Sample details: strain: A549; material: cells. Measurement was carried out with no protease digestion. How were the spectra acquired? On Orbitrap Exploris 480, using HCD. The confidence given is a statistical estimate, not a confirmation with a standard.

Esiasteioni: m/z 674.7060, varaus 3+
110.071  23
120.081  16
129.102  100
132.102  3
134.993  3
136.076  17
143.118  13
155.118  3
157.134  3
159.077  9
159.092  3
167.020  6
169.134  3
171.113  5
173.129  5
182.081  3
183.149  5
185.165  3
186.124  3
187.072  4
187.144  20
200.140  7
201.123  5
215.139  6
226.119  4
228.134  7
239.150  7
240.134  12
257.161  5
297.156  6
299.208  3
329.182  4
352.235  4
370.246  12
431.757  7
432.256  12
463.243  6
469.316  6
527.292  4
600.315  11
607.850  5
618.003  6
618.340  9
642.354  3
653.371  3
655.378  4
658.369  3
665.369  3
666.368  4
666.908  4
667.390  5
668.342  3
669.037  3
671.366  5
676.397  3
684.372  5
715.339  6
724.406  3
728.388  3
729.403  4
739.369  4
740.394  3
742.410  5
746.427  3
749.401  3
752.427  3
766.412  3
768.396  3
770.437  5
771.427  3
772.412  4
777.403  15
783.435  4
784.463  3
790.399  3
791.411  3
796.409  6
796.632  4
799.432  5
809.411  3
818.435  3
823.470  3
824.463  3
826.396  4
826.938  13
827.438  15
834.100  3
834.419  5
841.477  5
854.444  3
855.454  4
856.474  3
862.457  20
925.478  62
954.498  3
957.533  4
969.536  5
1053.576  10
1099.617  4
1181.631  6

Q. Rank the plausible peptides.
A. GLKAVGESVQKPLDYYRV
Confidence: very strong, 99%
Runners-up: none close

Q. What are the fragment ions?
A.
600.315 → y4
715.339 → y5
925.478 → y7
463.243 → y7^2
1053.576 → y8
527.292 → y8^2
1181.631 → y9
684.372 → y11^2
777.403 → y13^2
826.938 → y14^2
862.457 → y15^2
618.003 → y16^3
171.113 → b2
299.208 → b3
370.246 → b4
469.316 → b5
655.378 → b7
742.410 → b8
841.477 → b9
969.536 → b10
257.161 → y2-NH3
768.396 → y13-H2O^2
352.235 → b4-H2O
724.406 → b8-H2O
823.470 → b9-H2O
143.118 → a2
669.037 → parent-NH3^3
228.134 → AVG internal
136.076 → imm(Y)
618.340 → y16^3+i
827.438 → y14^2+i